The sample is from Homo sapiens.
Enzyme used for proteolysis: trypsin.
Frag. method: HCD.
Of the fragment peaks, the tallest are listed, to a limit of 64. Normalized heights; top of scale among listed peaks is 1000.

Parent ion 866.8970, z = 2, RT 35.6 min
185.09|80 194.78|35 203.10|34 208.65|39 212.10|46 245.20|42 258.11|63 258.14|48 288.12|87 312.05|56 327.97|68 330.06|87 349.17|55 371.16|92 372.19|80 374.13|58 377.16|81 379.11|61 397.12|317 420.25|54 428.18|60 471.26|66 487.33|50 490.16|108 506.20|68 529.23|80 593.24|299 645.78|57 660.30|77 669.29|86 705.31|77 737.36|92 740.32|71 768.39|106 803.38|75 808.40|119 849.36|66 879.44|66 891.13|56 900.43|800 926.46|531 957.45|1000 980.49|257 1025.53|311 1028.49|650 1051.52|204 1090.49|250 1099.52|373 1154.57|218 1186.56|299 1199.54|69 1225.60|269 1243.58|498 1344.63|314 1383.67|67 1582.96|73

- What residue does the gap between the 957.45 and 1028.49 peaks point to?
  The interval measures 71.04 and matches alanine (A), residue mass 71.04.

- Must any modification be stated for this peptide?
  No modifications to list.

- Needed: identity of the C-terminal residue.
  Lysine, i.e. K.

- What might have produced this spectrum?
  ADTTTGSAAGPPLSEDDK
Certainty: confident, 99%

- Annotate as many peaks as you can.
  185.09 = internal TT-18; 203.10 = internal TT; 288.12 = b3; 371.16 = b4-18; 377.16 = y3; 506.20 = y4; 529.23 = b6-18; 593.24 = y5; 705.31 = b8; 803.38 = y7; 900.43 = y8; 957.45 = y9; 1028.49 = y10; 1099.52 = y11; 1186.56 = y12; 1243.58 = y13; 1344.63 = y14

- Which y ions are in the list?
  y3, y4, y5, y7, y8, y9, y10, y11, y12, y13 and y14.

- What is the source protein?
  Histone-lysine N-methyltransferase EHMT1 (EHMT1, Q9H9B1), residues 667 to 684.